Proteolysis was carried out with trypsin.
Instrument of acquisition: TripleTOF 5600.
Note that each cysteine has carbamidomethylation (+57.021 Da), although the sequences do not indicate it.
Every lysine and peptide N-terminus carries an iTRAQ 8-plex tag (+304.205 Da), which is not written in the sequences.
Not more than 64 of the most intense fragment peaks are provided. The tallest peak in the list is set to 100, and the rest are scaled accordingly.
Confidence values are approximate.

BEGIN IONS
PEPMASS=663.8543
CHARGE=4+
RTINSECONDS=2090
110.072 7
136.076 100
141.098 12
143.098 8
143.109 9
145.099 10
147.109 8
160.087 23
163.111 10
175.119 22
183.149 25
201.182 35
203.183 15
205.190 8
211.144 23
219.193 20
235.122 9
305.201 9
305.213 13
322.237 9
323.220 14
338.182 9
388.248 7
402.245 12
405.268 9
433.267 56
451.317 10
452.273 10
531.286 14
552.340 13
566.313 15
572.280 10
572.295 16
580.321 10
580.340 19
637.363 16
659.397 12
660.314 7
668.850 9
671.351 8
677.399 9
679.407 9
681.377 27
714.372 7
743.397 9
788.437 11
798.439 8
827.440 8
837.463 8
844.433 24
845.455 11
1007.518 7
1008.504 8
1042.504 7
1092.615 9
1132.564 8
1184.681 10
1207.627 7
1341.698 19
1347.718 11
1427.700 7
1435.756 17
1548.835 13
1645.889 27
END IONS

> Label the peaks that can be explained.
  136.08 Y immonium
  175.12 y1
  402.25 y3
  405.27 a1
  433.27 b1
  531.29 y4
  552.34 a2
  580.34 b2
  660.31 y5
  668.85 y8^2+
  681.38 b3
  827.44 b4-17
  844.43 b4
  1007.52 b5
  1092.62 y6
  1207.63 y7
  1435.76 y9
  1548.84 y10
  1645.89 y11

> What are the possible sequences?
QFTYYPLVEDKEEVQR
Confidence: firm, 99%

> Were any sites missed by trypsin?
1, located after K11.

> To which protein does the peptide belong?
Nuclear factor NF-kappa-B p100 subunit (Nfkb2, Q9WTK5), residues 322 to 337.